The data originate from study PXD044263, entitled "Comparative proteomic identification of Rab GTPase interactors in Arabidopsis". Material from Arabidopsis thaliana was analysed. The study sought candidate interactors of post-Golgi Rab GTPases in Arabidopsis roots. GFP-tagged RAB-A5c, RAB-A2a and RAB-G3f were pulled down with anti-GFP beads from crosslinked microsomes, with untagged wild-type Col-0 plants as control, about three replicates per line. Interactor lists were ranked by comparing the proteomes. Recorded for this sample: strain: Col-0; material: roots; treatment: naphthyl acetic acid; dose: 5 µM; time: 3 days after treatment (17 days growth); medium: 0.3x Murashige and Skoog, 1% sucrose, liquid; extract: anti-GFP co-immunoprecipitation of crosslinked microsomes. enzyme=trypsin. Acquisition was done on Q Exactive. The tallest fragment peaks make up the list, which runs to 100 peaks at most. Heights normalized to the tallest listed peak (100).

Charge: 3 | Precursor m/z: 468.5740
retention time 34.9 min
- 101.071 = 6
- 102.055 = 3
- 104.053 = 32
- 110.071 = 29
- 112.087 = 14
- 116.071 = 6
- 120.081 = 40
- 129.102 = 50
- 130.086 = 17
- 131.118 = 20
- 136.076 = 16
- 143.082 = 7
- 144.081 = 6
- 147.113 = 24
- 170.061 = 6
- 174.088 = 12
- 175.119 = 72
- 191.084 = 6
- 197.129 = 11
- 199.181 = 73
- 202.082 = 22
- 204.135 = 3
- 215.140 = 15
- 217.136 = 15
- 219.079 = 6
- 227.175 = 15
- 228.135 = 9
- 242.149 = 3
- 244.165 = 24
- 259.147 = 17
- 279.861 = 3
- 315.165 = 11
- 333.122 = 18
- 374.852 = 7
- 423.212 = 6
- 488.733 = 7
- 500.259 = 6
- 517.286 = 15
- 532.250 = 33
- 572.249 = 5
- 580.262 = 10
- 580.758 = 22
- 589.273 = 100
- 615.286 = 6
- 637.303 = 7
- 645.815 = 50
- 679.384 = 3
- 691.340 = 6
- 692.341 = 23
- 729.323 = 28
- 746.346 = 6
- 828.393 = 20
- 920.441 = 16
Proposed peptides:
- ILNSMVNDEGRR | 0.99
Theoretical neutral mass: 1402.6987 Da
Error: +1.0 ppm
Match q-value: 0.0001
Fragment assignments: 102.055: imm E; 104.053: imm M; 112.087: imm R-NH3; 174.088: internal NS-CO; 175.119: y1; 191.084: internal SM-CO; 199.181: a2; 202.082: internal NS; 219.079: internal SM; 227.175: b2; 228.135: internal LN; 259.147: y4 2+; 315.165: internal LNS; 333.122: internal NSM; 423.212: y7 2+; 488.733: y8 2+; 500.259: y4-NH3; 517.286: y4; 532.250: y9 2+; 580.262: y10-H2O 2+; 580.758: y10-NH3 2+; 589.273: y10 2+; 615.286: y5-NH3; 637.303: y11-NH3 2+; 645.815: y11 2+; 729.323: y6-NH3; 746.346: y6; 828.393: y7-NH3